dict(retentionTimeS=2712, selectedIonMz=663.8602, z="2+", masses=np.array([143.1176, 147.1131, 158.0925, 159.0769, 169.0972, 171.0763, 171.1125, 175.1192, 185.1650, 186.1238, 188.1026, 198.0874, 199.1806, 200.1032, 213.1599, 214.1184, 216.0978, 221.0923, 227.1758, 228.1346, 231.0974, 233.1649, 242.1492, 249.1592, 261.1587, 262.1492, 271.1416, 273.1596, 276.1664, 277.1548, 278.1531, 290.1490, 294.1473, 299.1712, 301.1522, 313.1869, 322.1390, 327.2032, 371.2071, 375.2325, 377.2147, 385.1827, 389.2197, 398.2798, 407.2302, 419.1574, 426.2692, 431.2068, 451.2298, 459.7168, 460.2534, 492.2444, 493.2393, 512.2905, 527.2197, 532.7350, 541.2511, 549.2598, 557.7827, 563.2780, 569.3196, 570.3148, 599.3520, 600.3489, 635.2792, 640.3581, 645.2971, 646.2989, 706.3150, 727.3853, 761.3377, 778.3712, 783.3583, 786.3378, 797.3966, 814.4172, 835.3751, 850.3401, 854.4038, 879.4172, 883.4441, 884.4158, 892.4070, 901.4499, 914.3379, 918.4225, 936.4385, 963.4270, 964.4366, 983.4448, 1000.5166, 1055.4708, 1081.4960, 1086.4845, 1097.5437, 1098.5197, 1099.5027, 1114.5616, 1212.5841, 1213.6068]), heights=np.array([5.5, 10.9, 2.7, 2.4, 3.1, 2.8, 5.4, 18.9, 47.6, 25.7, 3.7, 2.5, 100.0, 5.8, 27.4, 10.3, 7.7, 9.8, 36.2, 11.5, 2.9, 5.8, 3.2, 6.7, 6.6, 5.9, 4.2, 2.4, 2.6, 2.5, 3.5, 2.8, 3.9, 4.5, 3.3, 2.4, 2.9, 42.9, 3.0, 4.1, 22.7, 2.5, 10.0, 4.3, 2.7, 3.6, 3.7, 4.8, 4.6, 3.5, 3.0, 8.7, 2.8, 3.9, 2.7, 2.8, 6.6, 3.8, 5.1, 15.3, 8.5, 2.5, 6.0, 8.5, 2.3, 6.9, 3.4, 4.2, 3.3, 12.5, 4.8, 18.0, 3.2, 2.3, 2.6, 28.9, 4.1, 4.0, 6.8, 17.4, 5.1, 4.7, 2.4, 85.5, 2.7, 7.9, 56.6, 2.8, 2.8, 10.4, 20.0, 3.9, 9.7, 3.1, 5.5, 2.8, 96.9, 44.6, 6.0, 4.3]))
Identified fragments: 158.0925: y1-NH3; 175.1192: y1; 185.1650: a2; 198.0874: internal SAG-H2O; 213.1599: b2; 216.0978: internal SAG; 262.1492: y2; 301.1522: internal NVS; 327.2032: b3; 375.2325: y3; 398.2798: a4; 426.2692: b4; 451.2298: y9^2+; 492.2444: y10-NH3^2+; 512.2905: y4; 557.7827: y11^2+; 569.3196: y5; 640.3581: y6; 727.3853: y7; 797.3966: y8-NH3; 814.4172: y8; 883.4441: y9-H2O; 884.4158: y9-NH3; 901.4499: y9; 1000.5166: y10; 1097.5437: y11-NH3; 1114.5616: y11
Peptide call: VINVSSSAGHLSR
Probability correct: 99%
Monoisotopic mass: 1325.7052 Da | Matched intensity: 38% | Backbone bonds with an ion: 11 of 12 | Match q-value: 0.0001 | Protein: carbonyl reductase (NADPH) (101745818, A0A8R2AIK7) | Protein positions: 133-145 | Species: Bombyx mori

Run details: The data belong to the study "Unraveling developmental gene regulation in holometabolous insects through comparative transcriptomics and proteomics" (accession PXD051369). The sample material stems from Bombyx mori. Sample conditions: material: whole animal; time: egg, freshly laid (white); stage: egg. The peptides result from digestion with trypsin. Mass spectrometer Orbitrap Exploris 480, fragmentation HCD.